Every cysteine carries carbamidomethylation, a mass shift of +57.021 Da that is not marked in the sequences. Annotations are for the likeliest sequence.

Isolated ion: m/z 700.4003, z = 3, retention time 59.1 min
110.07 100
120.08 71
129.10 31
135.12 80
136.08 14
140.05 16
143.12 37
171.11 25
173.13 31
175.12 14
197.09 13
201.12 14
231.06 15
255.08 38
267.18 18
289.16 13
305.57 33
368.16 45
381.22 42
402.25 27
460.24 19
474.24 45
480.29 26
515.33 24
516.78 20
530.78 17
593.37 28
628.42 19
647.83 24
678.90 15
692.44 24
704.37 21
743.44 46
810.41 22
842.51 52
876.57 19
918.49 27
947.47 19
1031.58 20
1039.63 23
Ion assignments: y2 +NK[+6.0201] 267.18, y3 +N 381.22, y4 +V 480.29, y5 +L 593.37, y6 +V 692.44, y8 +AL 876.57, y9 +Y 1039.63, b2 +DD 231.06, b7 810.41, b8 +H 947.47, b8(2+) 474.24, b9(2+) +L 530.78, b11(2+) +YA 647.83, b12(2+) +L 704.37, y1-H2O 135.12, int(GL-CO) 143.12, int(GL) 171.11, H immonium 110.07, F immonium 120.08, Y immonium 136.08
Possible sequences:
* DDFK[+6.0201]GLQHLYALVLVNNK[+6.0201], fairly confident
PTMs: a heavy SILAC label on K4 and a heavy SILAC label on K18
Elemental formula: C84[13C]12H151N25O27
Calculated mass: 2098.1614 Da
Species: Mus musculus

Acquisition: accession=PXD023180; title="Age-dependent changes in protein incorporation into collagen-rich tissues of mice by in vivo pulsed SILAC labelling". Sample source (organism): Mus musculus. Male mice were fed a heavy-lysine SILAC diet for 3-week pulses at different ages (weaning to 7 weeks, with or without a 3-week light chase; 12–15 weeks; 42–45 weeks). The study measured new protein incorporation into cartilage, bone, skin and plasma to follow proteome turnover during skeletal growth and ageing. The sample: treatment: pulsed SILAC heavy lysine diet. Protease used: trypsin. Fragmentation mode: HCD.